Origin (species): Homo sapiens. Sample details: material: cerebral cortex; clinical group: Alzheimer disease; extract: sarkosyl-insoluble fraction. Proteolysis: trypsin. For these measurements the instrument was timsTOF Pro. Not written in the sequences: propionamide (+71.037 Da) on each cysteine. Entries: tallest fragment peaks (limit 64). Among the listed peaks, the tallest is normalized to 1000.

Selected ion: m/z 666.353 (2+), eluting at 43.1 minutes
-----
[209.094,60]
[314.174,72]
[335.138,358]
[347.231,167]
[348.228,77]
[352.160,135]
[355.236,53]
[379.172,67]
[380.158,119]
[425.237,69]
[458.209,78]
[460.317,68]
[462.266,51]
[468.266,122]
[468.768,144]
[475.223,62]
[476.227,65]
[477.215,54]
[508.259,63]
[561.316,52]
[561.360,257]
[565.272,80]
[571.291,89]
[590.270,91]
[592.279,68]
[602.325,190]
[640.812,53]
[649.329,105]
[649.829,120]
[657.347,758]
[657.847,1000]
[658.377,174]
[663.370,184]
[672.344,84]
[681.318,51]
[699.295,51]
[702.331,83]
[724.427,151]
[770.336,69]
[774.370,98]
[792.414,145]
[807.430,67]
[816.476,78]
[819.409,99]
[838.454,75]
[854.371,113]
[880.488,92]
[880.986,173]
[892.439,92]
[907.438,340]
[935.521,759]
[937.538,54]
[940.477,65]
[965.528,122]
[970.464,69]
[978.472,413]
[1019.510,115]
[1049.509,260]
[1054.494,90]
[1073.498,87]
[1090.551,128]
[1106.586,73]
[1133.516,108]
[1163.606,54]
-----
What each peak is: y3 +SLK 347.23 | y4 +L 460.32 | y5 +T 561.36 | y6 +Y 724.43 | y8 +PN 935.52 | y8++ 468.27 | y10 +GN 1106.59 | y11++ +P 602.33 | b2-NH3 209.09 | b4-H2O 379.17 | b4-NH3 380.16 | b5-H2O 476.23 | b5-NH3 477.22 | b6-H2O 590.27 | b10-H2O 1054.49 | parent-H2O++ 657.35 | parent-NH3++ 657.85 | y8++ isotope 468.77
First choice: QPGNPNYTLSLK
Confidence: confident, 99%
Elemental formula: C59H94N16O19
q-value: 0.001
Taxon: Homo sapiens